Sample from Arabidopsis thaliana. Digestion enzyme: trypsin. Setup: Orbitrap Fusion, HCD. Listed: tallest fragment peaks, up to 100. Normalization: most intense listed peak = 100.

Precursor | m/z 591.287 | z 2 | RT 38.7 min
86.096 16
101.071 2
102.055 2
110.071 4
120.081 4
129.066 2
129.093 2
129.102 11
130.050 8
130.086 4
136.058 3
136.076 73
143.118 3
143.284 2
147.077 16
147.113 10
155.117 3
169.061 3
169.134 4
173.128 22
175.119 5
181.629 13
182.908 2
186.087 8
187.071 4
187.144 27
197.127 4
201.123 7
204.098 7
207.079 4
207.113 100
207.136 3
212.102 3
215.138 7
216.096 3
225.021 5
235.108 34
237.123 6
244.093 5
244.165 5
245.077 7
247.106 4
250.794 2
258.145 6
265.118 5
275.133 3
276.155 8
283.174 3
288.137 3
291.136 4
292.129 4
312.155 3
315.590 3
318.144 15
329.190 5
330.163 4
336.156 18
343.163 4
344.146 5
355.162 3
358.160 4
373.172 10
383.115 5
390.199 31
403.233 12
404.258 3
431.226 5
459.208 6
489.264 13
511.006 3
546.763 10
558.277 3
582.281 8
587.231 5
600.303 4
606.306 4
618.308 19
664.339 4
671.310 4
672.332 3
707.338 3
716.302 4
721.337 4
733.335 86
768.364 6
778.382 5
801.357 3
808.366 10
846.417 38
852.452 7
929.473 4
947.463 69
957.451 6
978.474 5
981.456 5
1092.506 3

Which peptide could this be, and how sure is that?
AYTIDEVNEK
Assignment confidence: firm

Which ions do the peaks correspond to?
- 86.10: imm. L/I
- 102.06: imm. E
- 129.10: y1-H2O
- 130.09: y1-NH3
- 136.08: imm. Y
- 147.11: y1
- 187.14: int. TI-CO
- 197.13: int. TI-H2O
- 207.11: a2
- 215.14: int. TI
- 216.10: int. NE-CO
- 235.11: b2
- 237.12: int. YT-CO
- 244.09: int. NE
- 245.08: int. DE
- 247.11: int. YT-H2O
- 258.15: y2-H2O
- 265.12: int. YT
- 276.16: y2
- 312.16: int. TID-H2O
- 318.14: b3-H2O
- 330.16: int. TID
- 336.16: b3
- 343.16: int. EVN
- 344.15: int. DEV
- 358.16: y6-H2O(2+)
- 373.17: y3-NH3
- 390.20: y3
- 431.23: b4-H2O
- 459.21: int. TIDE
- 489.26: y4
- 546.76: y9-H2O(2+)
- 582.28: precursor-H2O(2+)
- 600.30: y5-H2O
- 618.31: y5
- 716.30: y6-NH3
- 733.34: y6
- 846.42: y7
- 947.46: y8
- 1092.51: y9-H2O